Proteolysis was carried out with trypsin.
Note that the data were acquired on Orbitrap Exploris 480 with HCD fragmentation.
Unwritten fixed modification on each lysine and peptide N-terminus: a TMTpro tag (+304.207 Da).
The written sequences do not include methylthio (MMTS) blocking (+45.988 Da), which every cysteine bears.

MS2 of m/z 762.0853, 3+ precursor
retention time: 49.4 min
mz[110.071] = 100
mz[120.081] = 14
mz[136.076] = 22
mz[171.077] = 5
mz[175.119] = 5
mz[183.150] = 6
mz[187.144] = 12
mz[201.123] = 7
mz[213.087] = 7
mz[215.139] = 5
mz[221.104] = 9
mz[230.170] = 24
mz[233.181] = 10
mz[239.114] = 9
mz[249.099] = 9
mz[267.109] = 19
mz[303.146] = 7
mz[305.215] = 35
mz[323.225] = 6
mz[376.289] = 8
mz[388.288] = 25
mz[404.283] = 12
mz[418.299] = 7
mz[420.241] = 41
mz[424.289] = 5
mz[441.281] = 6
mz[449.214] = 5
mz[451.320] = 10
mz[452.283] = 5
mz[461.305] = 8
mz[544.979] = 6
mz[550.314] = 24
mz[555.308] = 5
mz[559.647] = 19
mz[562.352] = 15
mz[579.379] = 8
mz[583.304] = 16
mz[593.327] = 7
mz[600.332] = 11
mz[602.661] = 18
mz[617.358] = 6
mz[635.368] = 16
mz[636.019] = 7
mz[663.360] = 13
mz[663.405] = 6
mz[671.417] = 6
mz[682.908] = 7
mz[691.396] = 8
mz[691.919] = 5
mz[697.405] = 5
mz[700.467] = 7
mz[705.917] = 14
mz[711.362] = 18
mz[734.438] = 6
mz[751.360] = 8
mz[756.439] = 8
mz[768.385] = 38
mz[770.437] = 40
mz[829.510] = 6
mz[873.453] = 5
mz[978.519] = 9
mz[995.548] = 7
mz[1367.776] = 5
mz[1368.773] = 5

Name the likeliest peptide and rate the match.
DYQGPLKEHEVTIF (almost certain, 99%)

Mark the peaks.
420.241 [b1], 583.304 [b2], 711.362 [b3], 768.385 [b4], 978.519 [b6], 705.917 [b7++], 770.437 [b8++], 751.360 [b4-NH3], 697.405 [b7-NH3++], 555.308 [a2], 187.144 [TI-CO internal], 201.123 [VT internal], 215.139 [TI internal], 239.114 [EH-CO internal], 249.099 [EH-H2O internal], 267.109 [EH internal], 562.352 [KE internal], 700.467 [GPLK internal], 110.071 [imm. H], 120.081 [imm. F], 136.076 [imm. Y], 305.215 [tag ion]

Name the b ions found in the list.
b1, b2, b3, b4, b6, b7 and b8.

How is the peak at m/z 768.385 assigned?
You are looking at b4 at m/z 768.385, which corresponds to the first 4 residues (DYQG), charge 1+.